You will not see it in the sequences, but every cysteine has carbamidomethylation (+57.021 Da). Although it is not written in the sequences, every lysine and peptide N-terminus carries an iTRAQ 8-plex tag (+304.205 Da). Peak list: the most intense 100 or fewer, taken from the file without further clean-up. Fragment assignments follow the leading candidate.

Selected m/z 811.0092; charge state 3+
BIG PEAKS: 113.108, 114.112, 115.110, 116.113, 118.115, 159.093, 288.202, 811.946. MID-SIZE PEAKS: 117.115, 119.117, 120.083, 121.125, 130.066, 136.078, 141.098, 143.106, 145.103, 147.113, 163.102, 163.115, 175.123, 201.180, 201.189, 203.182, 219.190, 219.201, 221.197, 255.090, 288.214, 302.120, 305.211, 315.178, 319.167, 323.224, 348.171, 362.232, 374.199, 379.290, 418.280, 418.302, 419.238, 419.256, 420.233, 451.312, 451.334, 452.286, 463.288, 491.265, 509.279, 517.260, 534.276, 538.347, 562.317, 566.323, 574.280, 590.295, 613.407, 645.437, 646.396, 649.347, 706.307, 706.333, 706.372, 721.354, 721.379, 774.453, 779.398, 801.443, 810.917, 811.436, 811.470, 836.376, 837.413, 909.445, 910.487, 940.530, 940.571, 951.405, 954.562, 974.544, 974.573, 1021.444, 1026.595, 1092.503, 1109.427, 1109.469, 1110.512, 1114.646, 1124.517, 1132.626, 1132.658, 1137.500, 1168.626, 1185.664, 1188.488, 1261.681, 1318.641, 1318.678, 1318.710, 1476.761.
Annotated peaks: y2 +LR = 288.202 | y7 = 721.354 | y8 +D = 836.376 | y9 +D = 951.405 | y11 +GT = 1109.469 | b1 +N = 419.256 | b2 +D = 534.276 | b4 +GD = 706.333 | b6 +WE = 1021.444 | b2-NH3 = 517.260 | b3-NH3 = 574.280 | immonium W = 159.093 | tag ion = 305.211 | reporter ion = 113.108 | reporter ion = 114.112 | reporter ion = 115.110 | reporter ion = 116.113 | reporter ion = 117.115 | reporter ion = 118.115 | reporter ion = 119.117
Suggested sequence: NDGDWEDWGTDDGFGGDLR
Confidence: 0.99
Modified residues: only the fixed ones; Elemental formula: C97[13C]7H143N28[15N]O39; Calculated monoisotopic mass: 2430.0303 Da; Mass error: -10.1 ppm; Intensity explained: 31%; Bonds covered: 9 of 18; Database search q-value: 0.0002; Stretches of unproven order: G3-D4, W5-E6, D7-W8, G9-T10, G13-D17, L18-R19

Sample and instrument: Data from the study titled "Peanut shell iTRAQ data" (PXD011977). The origin of the sample is Arachis hypogaea. Recorded for this sample: run type: fraction series; material: shell; extract: high-pH reversed-phase peptide fraction; itraq channels: mixed treatment conditions. Digestion protease: trypsin. Recorded on TripleTOF 5600.